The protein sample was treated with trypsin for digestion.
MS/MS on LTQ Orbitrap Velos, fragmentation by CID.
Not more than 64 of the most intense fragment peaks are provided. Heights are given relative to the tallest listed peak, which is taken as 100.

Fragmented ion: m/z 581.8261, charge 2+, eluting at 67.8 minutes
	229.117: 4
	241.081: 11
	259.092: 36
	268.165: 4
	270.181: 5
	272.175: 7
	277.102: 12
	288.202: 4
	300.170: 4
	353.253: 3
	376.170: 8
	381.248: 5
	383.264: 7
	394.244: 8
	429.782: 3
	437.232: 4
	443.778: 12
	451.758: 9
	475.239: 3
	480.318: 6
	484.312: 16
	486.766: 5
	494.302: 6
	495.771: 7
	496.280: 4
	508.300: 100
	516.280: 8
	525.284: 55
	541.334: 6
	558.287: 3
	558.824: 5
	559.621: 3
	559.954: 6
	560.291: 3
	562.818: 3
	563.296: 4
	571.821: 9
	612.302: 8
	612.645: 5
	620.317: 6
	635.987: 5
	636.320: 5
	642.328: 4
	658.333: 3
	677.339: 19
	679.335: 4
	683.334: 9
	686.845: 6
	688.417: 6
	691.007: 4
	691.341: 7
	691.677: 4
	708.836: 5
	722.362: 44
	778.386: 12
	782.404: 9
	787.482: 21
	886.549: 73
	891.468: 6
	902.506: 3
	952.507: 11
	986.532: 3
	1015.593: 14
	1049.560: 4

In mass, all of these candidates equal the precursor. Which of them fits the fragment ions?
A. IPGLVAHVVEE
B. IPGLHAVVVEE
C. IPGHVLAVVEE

IPGLVAHVVEE, option A.

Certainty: 99%
Peak labels: VE internal = 229.12 | y2-H2O = 259.09 | b3 = 268.17 | GLV internal = 270.18 | y2 = 277.10 | a4 = 353.25 | y3 = 376.17 | b4 = 381.25 | b8 2+ = 394.24 | b9 2+ = 443.78 | y4 = 475.24 | b5 = 480.32 | b10 2+ = 508.30 | y10-H2O 2+ = 516.28 | y10 2+ = 525.28 | y5 = 612.30 | y6 = 683.33 | b7 = 688.42 | y7 = 782.40 | b8 = 787.48 | b9 = 886.55 | y9 = 952.51 | b10 = 1015.59 | y10 = 1049.56